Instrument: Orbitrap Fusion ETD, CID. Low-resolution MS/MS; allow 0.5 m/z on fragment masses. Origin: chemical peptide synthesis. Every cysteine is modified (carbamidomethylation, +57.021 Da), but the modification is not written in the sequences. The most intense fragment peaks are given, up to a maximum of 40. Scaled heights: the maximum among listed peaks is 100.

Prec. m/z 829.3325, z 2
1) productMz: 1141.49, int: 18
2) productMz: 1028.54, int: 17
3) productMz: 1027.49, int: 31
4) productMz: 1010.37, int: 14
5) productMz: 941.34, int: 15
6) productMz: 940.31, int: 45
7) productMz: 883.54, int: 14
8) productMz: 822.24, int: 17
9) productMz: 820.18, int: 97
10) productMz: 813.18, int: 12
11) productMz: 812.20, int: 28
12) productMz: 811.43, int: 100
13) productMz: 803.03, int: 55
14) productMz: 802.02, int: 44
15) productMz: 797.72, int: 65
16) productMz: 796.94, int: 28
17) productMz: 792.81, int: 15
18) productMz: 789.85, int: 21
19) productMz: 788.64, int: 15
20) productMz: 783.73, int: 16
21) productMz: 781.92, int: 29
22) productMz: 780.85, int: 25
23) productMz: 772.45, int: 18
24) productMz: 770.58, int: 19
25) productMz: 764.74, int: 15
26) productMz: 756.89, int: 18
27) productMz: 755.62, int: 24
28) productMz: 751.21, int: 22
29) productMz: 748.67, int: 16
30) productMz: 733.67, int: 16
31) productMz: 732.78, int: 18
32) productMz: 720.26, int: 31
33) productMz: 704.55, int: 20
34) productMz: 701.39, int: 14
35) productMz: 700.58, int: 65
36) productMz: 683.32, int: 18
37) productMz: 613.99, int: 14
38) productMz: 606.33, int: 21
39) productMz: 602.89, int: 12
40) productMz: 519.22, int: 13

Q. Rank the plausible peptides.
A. ESGNENSGYNSDEQK
Assignment confidence: very strong, 99%

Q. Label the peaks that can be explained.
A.
519.22 y4+
606.33 y5+
720.26 y6+
883.54 y7+
940.31 y8+
1027.49 y9+
1141.49 y10+
820.18 p-H2O++
941.34 y8+ M+1
1028.54 y9+ M+1

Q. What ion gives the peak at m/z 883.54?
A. m/z 883.54 represents y7+, namely the last 7 residues (YNSDEQK), charge 1+.

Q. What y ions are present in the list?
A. y4, y5, y6, y7, y8, y9 and y10.